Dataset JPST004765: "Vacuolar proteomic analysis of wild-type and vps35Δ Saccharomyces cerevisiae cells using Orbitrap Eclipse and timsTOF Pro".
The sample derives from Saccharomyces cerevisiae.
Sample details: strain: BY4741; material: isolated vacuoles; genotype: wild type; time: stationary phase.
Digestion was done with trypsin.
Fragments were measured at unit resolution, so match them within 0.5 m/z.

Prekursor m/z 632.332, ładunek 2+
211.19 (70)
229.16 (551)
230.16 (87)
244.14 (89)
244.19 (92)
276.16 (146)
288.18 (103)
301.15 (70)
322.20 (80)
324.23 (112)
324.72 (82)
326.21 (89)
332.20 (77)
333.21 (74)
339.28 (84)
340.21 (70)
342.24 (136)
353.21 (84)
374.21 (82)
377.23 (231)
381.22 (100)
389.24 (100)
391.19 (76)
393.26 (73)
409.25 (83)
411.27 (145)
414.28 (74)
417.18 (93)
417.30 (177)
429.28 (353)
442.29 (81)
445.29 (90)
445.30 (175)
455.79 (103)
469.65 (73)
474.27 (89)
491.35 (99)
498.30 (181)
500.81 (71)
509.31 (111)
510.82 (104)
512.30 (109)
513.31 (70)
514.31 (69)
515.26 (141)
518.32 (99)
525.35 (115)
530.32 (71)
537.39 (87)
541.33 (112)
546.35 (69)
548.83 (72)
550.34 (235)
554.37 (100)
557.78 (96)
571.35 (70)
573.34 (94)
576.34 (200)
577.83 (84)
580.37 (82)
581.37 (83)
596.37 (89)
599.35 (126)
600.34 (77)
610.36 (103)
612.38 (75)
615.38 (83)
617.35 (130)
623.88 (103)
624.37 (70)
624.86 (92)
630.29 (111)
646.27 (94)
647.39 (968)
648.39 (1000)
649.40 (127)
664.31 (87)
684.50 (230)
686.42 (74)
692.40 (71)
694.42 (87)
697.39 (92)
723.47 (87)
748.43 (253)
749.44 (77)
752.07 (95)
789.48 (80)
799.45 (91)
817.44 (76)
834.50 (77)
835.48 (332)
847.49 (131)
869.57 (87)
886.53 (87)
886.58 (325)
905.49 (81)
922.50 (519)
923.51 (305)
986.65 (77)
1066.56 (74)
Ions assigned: [(340.21, "y3"), (550.34, "y5"), (647.39, "y6"), (748.43, "y7"), (835.48, "y8"), (922.50, "y9"), (518.32, "y10++"), (229.16, "b2"), (342.24, "b3"), (429.28, "b4"), (617.35, "b6"), (322.20, "y3-H2O"), (817.44, "y8-H2O"), (211.19, "b2-H2O"), (324.23, "b3-H2O"), (411.27, "b4-H2O"), (498.30, "b5-H2O"), (599.35, "b6-H2O"), (686.42, "a7"), (749.44, "y7 M+1"), (923.51, "y9 M+1")]
Candidates, best first:
- DILSSTPPLHPS (secure, 99%)
Theoretical neutral mass: 1262.6507 Da
Share of listed intensity explained: 36%
Backbone bonds with an ion: 7 of 11